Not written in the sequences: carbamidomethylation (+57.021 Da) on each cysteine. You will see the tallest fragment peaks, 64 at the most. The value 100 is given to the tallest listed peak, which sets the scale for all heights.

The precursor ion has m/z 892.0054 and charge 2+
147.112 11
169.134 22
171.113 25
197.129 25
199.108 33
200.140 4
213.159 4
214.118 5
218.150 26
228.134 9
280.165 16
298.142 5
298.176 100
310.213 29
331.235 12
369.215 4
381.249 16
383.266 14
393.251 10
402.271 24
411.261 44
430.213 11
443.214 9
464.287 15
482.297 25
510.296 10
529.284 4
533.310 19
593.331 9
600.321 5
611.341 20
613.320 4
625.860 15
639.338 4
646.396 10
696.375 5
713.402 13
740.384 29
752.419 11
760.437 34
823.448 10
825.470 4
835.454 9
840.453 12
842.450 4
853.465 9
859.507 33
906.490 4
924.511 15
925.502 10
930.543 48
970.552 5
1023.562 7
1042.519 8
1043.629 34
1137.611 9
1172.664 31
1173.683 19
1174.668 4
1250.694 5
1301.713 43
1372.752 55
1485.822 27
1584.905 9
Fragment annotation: y1 = 147.112 | internal PV-CO = 169.134 | a2 = 171.113 | internal PV = 197.129 | b2 = 199.108 | y2-H2O = 200.140 | internal VL = 213.159 | internal VN = 214.118 | y2 = 218.150 | internal NL = 228.134 | b3-H2O = 280.165 | b3 = 298.176 | internal PVL = 310.213 | y3 = 331.235 | internal PVLA = 381.249 | a4 = 383.266 | b4-H2O = 393.251 | y4 = 402.271 | b4 = 411.261 | internal NLMA = 430.213 | internal LAEE = 443.214 | b5-H2O = 464.287 | b5 = 482.297 | internal PVLAE = 510.296 | y5 = 533.310 | b6-H2O = 593.331 | b6 = 611.341 | internal PVLAEE = 639.338 | y6 = 646.396 | b7 = 740.384 | y7 = 760.437 | a8 = 825.470 | b8-H2O = 835.454 | b8 = 853.465 | y8 = 859.507 | b9-H2O = 906.490 | b9 = 924.511 | y9 = 930.543 | b10 = 1023.562 | y10 = 1043.629 | b11 = 1137.611 | y11 = 1172.664 | b12 = 1250.694 | y12 = 1301.713 | y13 = 1372.752 | y14 = 1485.822 | y15 = 1584.905
ID: TPVLAEELAVNLMAIAK (almost certain, 99%)
Calculated mass: 1781.9961 Da
Error: +0.1 ppm
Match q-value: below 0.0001
Protein match: thymidine phosphorylase (B9G79_00445, A0A1Z3N3V4)
Observed mass: 1781.996 Da
Order taken from the database: T1-P2

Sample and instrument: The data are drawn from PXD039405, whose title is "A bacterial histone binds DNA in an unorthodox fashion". The sample: organism: Bdellovibrio bacteriovorus; material: cells; extract: whole cell extract; method: Q Exactive, HCD, 120 min gradient. The digesting enzyme was trypsin. The fragments were produced by HCD.